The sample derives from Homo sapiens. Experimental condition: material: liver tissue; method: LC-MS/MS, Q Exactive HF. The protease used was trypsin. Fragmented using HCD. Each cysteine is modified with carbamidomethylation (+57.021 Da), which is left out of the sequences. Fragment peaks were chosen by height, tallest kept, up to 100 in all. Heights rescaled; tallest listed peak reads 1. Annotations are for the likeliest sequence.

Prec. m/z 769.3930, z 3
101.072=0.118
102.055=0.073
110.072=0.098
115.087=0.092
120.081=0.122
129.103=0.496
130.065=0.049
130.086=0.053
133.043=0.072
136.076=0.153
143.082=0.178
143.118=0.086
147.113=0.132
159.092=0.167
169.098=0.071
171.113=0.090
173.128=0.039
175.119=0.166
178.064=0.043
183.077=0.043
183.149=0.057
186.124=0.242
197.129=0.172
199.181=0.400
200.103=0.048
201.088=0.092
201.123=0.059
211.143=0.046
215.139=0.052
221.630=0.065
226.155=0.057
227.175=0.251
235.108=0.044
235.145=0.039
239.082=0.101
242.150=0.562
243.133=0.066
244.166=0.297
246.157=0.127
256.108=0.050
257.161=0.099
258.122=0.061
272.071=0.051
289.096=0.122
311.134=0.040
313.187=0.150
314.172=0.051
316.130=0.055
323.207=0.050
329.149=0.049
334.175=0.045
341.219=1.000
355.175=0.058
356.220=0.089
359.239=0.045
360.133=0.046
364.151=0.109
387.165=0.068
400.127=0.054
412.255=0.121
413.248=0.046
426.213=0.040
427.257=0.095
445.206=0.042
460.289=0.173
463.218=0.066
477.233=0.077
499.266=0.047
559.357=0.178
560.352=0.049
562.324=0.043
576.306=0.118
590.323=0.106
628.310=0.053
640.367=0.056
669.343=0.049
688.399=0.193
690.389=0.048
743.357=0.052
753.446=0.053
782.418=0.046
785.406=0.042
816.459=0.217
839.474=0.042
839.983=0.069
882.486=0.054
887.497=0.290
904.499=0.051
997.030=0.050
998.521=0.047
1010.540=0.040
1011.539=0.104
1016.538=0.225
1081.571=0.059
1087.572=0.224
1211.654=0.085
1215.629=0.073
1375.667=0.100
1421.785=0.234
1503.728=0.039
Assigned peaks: y1 175.119 | y2 246.157 | y3 359.239 | y4 460.289 | y5 559.357 | y6 688.399 | y7 816.459 | y8 887.497 | y9 1016.538 | y10 1087.572 | y11 1215.629 | y12 1375.667 | b2 227.175 | b3 356.220 | b4 427.257 | b5 590.323 | y9-H2O 998.521 | a2 199.181 | a5 562.324 | internal-QAE-H2O 311.134 | internal-IEA 314.172 | internal-QAE 329.149 | internal-AYV 334.175 | internal-CQA 360.133 | internal-EAY 364.151 | internal-EAYV 463.218 | internal-IEAY 477.233 | imm Q 101.072 | imm E 102.055 | imm C(cam) 133.043 | imm Y 136.076
Suggested sequence: LIEAYVIQ(deam)CQAEAQEVTIAR - fairly confident / LIEAYVIQCQAEAQEVTIAR via the M+1 peak - doubtful
Modified residues: deamidation on Q8 | Molecular formula: C100H164N26O34S | Theoretical neutral mass: 2305.1624 Da | Mass error: -2.3 ppm | Bonds covered: 16 of 19 | From protein: BRO1 domain-containing protein BROX (BROX, Q5VW32) | Residues: 179-198 | Species: Homo sapiens | Measured neutral mass: 2305.157 Da | Residues whose order the peaks leave open: V6-Q8